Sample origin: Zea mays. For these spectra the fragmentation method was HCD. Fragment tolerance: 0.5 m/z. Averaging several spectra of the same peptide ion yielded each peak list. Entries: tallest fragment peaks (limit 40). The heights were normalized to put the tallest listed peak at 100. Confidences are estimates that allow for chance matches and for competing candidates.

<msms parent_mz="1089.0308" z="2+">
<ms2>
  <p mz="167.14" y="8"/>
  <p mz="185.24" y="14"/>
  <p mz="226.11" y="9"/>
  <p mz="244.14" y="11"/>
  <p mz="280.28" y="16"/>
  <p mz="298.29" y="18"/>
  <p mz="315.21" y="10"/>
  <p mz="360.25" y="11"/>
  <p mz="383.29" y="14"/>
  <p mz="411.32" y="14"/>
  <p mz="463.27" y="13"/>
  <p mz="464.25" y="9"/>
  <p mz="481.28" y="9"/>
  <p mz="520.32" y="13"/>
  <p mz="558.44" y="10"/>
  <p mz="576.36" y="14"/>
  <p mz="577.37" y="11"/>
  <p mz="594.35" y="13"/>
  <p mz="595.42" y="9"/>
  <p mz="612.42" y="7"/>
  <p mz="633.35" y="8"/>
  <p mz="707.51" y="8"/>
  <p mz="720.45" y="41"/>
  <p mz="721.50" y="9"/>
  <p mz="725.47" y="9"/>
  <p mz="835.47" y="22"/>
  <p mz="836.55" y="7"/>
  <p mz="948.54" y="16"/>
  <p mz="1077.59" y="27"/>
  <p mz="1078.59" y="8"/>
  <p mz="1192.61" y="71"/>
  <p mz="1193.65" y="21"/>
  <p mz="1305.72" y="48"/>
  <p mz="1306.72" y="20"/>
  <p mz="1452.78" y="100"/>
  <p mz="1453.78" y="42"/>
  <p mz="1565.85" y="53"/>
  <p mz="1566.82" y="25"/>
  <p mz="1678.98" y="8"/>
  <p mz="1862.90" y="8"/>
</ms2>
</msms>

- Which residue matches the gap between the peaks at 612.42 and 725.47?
  The spacing comes out at 113.05. That corresponds to leucine or isoleucine (L/I), residue mass 113.08.

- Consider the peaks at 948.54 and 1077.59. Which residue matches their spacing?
  Observed 129.05, residue mass 129.04, matched to glutamate (E).

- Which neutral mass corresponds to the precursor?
  (m/z − 1.00728) × 2 = 2176.047 Da.

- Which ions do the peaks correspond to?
  360.25 is y3 +GQR, 520.32 is y4 +C(cam), 633.35 is y5 +L, 720.45 is y6 +S, 835.47 is y7 +D, 948.54 is y8 +I, 1077.59 is y9 +E, 1192.61 is y10 +D, 1305.72 is y11 +I, 1452.78 is y12 +F, 1565.85 is y13 +I, 1678.98 is y14 +I, 1862.90 is y16 +PS, 244.14 is b2 +EN, 315.21 is b3 +A, 612.42 is b6 +PSI, 725.47 is b7 +I, 226.11 is b2-H2O, 298.29 is b3-NH3, 481.28 is b5-H2O, 594.35 is b6-H2O, 707.51 is b7-H2O, 721.50 is y6 iso1, 836.55 is y7 iso1, 1078.59 is y9 iso1, 1193.65 is y10 iso1, 1306.72 is y11 iso1, 1453.78 is y12 iso1, 1566.82 is y13 iso1

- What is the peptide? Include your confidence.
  {"ENAPSIIFIDEIDSLC(cam)GQR": "99%"}

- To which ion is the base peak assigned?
  At m/z 1452.78 the ion is y12, which denotes the last 12 residues (FIDEIDSLCGQR), charge 1+.

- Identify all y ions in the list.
  y3, y4, y5, y6, y7, y8, y9, y10, y11, y12, y13, y14 and y16.

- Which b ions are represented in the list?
  b2, b3, b6 and b7.